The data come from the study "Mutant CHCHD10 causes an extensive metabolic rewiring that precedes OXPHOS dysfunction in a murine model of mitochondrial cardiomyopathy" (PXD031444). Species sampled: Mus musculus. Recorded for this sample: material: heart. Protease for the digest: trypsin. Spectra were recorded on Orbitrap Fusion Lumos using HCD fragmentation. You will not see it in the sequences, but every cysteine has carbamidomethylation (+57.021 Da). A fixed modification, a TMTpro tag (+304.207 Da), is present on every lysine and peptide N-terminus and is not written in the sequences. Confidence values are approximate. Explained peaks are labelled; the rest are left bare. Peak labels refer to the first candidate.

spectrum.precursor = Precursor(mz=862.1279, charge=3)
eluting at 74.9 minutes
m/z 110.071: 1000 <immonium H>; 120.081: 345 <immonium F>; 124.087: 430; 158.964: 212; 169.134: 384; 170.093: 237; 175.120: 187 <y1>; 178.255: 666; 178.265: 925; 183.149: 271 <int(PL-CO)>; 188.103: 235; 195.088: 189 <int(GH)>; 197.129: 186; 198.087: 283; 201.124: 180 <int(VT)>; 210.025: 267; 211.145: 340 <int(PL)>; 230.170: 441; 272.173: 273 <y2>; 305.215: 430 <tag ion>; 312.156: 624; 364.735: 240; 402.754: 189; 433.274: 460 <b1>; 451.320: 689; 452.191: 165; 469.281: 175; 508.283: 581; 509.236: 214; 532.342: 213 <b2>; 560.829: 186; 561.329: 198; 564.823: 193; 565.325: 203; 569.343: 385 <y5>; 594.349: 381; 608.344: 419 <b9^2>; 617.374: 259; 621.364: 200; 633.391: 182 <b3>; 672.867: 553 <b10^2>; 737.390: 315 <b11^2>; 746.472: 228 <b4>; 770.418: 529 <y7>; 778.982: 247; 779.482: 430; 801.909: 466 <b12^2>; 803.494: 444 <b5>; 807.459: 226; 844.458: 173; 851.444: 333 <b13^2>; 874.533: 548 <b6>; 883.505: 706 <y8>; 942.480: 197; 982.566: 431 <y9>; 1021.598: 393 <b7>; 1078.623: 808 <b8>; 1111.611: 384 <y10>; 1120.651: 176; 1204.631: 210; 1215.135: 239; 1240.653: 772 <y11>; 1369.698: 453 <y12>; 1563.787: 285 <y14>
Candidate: QVTLGAFGHEEEVISNPLSPR - very high, 99%
Cleavages seen: 17 of 20 | Source protein: Phosphorylase b kinase regulatory subunit beta (Phkb, Q7TSH2) | Location: 801-821 | Organism: Mus musculus | Neutral mass: 2583.362 Da | Stretches of unproven order: S15-N16, P17-S19